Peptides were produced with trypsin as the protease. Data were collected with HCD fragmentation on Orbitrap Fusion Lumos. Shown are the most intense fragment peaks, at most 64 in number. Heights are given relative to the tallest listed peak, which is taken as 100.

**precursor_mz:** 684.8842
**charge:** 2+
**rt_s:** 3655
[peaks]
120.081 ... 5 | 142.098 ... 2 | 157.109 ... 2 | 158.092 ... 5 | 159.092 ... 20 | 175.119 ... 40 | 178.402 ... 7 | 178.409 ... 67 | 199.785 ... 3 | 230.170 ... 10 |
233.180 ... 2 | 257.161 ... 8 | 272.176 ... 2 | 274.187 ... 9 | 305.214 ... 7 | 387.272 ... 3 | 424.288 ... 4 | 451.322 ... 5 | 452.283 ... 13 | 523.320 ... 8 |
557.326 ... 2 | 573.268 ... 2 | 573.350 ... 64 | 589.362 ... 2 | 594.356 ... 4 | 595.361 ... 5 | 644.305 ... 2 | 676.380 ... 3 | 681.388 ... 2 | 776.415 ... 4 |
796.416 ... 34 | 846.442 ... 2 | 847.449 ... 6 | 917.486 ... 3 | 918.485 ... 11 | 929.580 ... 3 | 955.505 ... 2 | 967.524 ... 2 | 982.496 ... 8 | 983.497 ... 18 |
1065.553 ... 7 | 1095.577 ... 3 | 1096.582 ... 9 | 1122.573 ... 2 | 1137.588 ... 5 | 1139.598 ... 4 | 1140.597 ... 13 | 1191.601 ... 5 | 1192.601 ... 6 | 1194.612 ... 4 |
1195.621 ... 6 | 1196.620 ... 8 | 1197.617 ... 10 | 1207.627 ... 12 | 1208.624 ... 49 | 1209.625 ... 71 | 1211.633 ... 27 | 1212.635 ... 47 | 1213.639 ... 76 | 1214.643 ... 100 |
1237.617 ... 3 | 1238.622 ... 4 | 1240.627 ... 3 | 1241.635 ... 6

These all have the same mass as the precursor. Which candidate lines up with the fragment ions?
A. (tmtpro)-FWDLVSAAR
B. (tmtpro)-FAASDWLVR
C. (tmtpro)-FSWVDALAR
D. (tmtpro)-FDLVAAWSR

Answer: B
Matched b and y ions: 3 for A, 13 for B, 3 for C and 3 for D.

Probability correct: 99%
Marked peaks: 120.08 = imm F, 157.11 = y1-H2O, 158.09 = y1-NH3, 159.09 = imm W, 175.12 = y1, 257.16 = y2-NH3, 274.19 = y2, 305.21 = whole tag, 387.27 = y3, 424.29 = a1, 452.28 = b1, 523.32 = b2, 573.35 = y4, 594.36 = b3, 681.39 = b4, 796.42 = b5, 846.44 = y7, 917.49 = y8, 982.50 = b6, 1095.58 = b7